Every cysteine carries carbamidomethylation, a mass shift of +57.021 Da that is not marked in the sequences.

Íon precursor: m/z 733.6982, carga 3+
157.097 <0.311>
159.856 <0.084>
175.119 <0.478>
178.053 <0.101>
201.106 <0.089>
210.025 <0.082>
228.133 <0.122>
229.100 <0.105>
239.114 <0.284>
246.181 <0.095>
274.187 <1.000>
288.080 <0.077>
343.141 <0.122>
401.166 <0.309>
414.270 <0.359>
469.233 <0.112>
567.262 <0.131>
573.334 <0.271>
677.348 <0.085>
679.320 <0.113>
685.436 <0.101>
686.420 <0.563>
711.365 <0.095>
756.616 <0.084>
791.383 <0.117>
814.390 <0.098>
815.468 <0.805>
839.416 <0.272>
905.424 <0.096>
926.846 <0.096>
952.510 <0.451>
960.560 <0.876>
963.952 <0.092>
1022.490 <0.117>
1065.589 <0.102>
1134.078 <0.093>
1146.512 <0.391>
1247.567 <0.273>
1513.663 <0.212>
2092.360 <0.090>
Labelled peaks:
mz,ion
175.119,y1 +R
274.187,y2 +V
573.334,y5 +AVE
686.420,y6 +L
815.468,y7 +E
952.510,y8 +H
157.097,b2 +GV
228.133,b3 +A
1146.512,b10
1247.567,b11 +T
1513.663,b13 +HE
239.114,TH internal
Shortlist:
#1 GVAFDREQQDTHELAVEVR: secure
Modifications: none
Theoretical neutral mass: 2198.0716 Da
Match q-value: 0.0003
Source protein: Protocadherin Fat 2 (FAT2, Q9NYQ8)
Position in protein: 2025-2043
Organism: Homo sapiens

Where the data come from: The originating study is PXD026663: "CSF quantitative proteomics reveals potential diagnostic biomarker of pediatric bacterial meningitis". Sample organism: Homo sapiens. Recorded for this sample: material: cerebrospinal fluid. Enzymatic digestion was performed using trypsin. Mass spectrometer used: Q Exactive. Fragment m/z values are singly charged equivalents where a charge could be assigned, and as recorded otherwise.